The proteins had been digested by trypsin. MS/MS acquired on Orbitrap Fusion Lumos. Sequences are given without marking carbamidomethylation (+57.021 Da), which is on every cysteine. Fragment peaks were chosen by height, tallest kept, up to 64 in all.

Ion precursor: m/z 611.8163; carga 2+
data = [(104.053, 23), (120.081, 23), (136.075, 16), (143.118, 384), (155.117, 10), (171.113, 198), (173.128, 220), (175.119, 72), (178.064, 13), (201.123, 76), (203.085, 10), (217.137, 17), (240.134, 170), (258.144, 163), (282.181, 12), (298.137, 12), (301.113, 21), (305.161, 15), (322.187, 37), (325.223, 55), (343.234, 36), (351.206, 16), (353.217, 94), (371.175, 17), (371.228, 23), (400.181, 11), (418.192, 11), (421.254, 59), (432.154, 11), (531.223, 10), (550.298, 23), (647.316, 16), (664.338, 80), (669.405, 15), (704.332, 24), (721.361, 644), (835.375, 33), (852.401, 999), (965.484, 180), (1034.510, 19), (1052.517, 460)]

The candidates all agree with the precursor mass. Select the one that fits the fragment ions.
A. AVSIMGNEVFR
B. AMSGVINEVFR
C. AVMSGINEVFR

Pick A, AVSIMGNEVFR. Matching b and y ions: 12 for A, 6 for B and 7 for C.

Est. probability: 99%
Peak labels:
y1 175.119
y2 322.187
y3 421.254
y4 550.298
y5 664.338
y6 721.361
y7 852.401
y8 965.484
y9 1052.517
b2 171.113
b3 258.144
b4 371.228
y2-NH3 305.161
y5-NH3 647.316
y6-NH3 704.332
y7-NH3 835.375
y7-NH3++ 418.192
y9-H2O 1034.510
b3-H2O 240.134
b4-H2O 353.217
a2 143.118
a4 343.234
int SI-CO 173.128
int SI 201.123
int GNE 301.113
int GNEV 400.181
int MGNE 432.154
imm(M) 104.053
imm(F) 120.081